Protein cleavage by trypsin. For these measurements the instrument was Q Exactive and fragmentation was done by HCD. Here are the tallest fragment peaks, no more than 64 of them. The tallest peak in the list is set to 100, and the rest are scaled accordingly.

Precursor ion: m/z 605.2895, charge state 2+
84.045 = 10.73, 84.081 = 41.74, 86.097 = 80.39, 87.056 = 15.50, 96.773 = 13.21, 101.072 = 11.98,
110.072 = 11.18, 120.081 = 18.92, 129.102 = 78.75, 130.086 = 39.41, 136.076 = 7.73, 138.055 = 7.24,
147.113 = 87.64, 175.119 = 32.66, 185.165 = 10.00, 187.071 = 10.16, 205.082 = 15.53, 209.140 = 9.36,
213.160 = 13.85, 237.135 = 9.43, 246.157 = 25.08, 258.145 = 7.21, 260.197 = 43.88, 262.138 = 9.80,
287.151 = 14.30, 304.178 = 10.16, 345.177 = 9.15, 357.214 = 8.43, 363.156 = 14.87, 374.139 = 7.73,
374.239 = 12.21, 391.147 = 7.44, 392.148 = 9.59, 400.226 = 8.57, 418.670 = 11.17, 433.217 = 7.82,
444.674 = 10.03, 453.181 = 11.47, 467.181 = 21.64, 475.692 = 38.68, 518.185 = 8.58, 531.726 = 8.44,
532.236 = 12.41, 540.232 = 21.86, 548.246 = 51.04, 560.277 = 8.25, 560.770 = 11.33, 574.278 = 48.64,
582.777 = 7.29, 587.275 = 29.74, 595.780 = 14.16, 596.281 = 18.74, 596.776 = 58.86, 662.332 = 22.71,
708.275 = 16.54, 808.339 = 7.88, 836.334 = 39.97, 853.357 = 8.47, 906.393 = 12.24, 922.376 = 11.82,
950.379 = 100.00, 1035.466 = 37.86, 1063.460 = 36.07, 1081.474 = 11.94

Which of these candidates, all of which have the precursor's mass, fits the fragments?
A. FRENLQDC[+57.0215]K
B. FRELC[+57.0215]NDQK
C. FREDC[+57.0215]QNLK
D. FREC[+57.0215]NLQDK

Answer: C
Matched b and y ions stand at 6 for A, 6 for B, 15 for C and 7 for D.

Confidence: 99%
Marked peaks: 147.113 -> y1 +K; 260.197 -> y2 +L; 374.239 -> y3 +N; 662.332 -> y5 +C[+57.0215]Q; 906.393 -> y7 +ED; 304.178 -> b2 +FR; 433.217 -> b3 +E; 548.246 -> b4 +D; 708.275 -> b5 +C[+57.0215]; 836.334 -> b6 +Q; 418.670 -> b6^2+; 950.379 -> b7 +N; 475.692 -> b7^2+; 1063.460 -> b8 +L; 532.236 -> b8^2+; 129.102 -> y1-H2O; 130.086 -> y1-NH3; 357.214 -> y3-NH3; 287.151 -> b2-NH3; 467.181 -> b7-NH3^2+; 808.339 -> a6; 922.376 -> a7; 1035.466 -> a8; 596.281 -> precursor-H2O^2+; 596.776 -> precursor-NH3^2+; 84.045 -> Imm-E-H2O; 84.081 -> Imm-K-NH3; 86.097 -> Imm-L/I; 87.056 -> Imm-N; 101.072 -> Imm-Q; 120.081 -> Imm-F